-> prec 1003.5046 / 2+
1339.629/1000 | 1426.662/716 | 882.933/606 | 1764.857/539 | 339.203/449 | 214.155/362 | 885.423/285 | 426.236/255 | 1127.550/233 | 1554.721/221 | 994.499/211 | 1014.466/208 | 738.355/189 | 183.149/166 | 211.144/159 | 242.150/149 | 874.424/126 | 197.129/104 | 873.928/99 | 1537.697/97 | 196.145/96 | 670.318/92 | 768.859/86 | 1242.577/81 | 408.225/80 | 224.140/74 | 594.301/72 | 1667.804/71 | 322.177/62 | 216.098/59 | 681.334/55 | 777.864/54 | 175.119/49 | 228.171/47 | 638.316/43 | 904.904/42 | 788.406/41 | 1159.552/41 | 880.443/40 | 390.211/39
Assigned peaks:
175.119	y1 +R
390.211	y3 +QS
594.301	y5 +GF
681.334	y6 +S
738.355	y7 +G
885.423	y8 +F
1014.466	y9 +E
1127.550	y10 +L
1242.577	y11 +D
1339.629	y12 +P
670.318	y12^2+
1426.662	y13 +S
1554.721	y14 +Q
777.864	y14^2+
1667.804	y15 +L
1764.857	y16 +P
882.933	y16^2+
242.150	b2 +QI
339.203	b3 +P
1537.697	y14-NH3
768.859	y14-H2O^2+
873.928	y16-H2O^2+
874.424	y16-NH3^2+
224.140	b2-H2O
322.177	b3-NH3
214.155	a2
994.499	parent-H2O^2+
183.149	int IP-CO
211.144	int IP
216.098	int QS
426.236	int PLQS
638.316	int PLQSPD
Top hit: QIPLQSPDLEFGSGFQSR (99%)
Elemental formula: C89H136N24O29; Calculated monoisotopic mass: 2004.9905 Da; Mass error: +2.1 ppm; Precursor neutral mass: 2004.995 Da

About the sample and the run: Organism(s): Cricetulus griseus. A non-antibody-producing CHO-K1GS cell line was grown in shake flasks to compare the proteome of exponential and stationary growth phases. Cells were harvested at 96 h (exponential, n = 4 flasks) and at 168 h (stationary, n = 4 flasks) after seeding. The sample: strain: CHO-K1GS (non-antibody producing); material: cell pellet; medium: CD FortiCHO with 4 mM L-glutamine; treatment: cycloheximide before harvest; dose: 100 µg/ml for 5 min; time: 96 h (exponential phase). Proteins were subjected to digestion with trypsin. Mass spectrometer Orbitrap Eclipse, fragmentation HCD.